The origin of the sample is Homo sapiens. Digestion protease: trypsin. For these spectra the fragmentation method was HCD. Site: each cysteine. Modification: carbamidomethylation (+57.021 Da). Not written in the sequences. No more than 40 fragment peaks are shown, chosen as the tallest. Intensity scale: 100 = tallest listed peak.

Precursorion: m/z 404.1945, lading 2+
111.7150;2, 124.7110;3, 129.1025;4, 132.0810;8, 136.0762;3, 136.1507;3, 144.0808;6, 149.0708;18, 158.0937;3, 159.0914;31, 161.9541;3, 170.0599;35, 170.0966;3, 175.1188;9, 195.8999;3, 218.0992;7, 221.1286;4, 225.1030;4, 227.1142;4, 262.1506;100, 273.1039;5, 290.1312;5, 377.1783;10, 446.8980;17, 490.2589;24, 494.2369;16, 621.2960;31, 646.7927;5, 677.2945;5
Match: WMIDSR - 99%
Modified residues: none
Precursor mass error: -0.1 ppm
Cleavages seen: 5 of 5
Protein: Succinate dehydrogenase [ubiquinone] iron-sulfur subunit, mitochondrial (SDHB, P21912)
Position in protein: 218-223
Residues whose order the peaks leave open: none
Identified fragments: y1-NH3 = 158.0937, Imm-W = 159.0914, y1 = 175.1188, y2 = 262.1506, a2 = 290.1312, y3 = 377.1783, y4 = 490.2589, y5 = 621.2960